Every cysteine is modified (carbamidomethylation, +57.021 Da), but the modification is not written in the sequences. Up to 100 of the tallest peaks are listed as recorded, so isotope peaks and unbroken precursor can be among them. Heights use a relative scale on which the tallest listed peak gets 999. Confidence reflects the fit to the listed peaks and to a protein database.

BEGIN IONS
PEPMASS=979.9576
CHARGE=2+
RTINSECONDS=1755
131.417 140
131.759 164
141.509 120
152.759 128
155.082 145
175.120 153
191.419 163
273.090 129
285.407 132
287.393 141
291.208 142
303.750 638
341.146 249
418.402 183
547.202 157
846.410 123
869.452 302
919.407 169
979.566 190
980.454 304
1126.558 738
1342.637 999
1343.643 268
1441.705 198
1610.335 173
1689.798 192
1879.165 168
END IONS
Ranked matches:
1) QAASCVSEGAEGAGGPQAGVR, 90%
Elemental formula: C77H127N27O31S
Mass error: +4.8 ppm
Intensity explained: 46%
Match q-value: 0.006
Identified fragments: 155.08 int(GP) | 175.12 y1 | 341.15 b4-NH3 | 869.45 y10 | 1126.56 y13 | 1342.64 y15 | 1343.64 y15+i | 1441.71 y16

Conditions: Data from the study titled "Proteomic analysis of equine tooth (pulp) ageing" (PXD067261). Species: Equus caballus. Label-free proteomics of horse cheek tooth dental pulp to characterise protein changes with ageing and dental disease. Teeth came from mature adult, old healthy and diseased (apical infection) horses, with old healthy teeth as age-matched controls for disease. Recorded for this sample: material: dental pulp of cheek tooth; extract: guanidine hydrochloride extract. Peptides were generated by digestion with trypsin. MS used: Q Exactive HF.